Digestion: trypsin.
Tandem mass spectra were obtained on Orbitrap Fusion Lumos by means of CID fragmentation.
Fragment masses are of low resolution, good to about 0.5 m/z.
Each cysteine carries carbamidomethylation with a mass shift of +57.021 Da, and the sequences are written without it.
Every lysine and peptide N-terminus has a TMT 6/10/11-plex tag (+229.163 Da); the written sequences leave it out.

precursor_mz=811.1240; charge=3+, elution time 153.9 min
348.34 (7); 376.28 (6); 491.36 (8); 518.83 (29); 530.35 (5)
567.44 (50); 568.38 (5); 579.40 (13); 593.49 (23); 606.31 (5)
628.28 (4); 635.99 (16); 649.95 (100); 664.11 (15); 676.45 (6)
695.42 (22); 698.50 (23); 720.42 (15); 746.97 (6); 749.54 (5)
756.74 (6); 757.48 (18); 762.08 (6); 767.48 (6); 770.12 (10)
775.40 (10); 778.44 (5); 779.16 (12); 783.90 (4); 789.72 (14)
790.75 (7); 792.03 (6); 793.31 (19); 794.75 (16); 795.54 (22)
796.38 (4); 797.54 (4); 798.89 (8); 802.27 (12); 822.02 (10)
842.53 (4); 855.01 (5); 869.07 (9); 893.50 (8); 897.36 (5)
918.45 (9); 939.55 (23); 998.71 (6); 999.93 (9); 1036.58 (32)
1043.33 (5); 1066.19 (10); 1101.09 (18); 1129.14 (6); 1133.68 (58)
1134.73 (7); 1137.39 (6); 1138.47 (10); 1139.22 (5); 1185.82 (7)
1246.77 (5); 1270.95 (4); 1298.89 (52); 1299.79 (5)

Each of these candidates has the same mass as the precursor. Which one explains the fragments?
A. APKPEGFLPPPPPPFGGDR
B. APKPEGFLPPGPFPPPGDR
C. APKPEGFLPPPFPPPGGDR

C, namely APKPEGFLPPPFPPPGGDR. Matched b and y ions stand at 19 for A, 19 for B and 22 for C.

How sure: firm, 99%
Annotated peaks:
- b8(2+), 649.95
- y11, 1133.68
- b8, 1298.89
- y11(2+), 567.44
- y10, 1036.58
- y10(2+), 518.83
- y9, 939.55
- b9(2+), 698.50
- b7(2+), 593.49
- y7, 695.42
- b11(2+), 795.54
- y18(2+), 1066.19
- b12(2+), 869.07
- b5(2+), 491.36
- y11 13C, 1134.73
- y7(2+), 348.34
- b7, 1185.82
- b18(2+), 1129.14
- b10(2+), 746.97
- y12, 1246.77
- b8 13C, 1299.79
- b16(2+), 1043.33
- y8, 842.53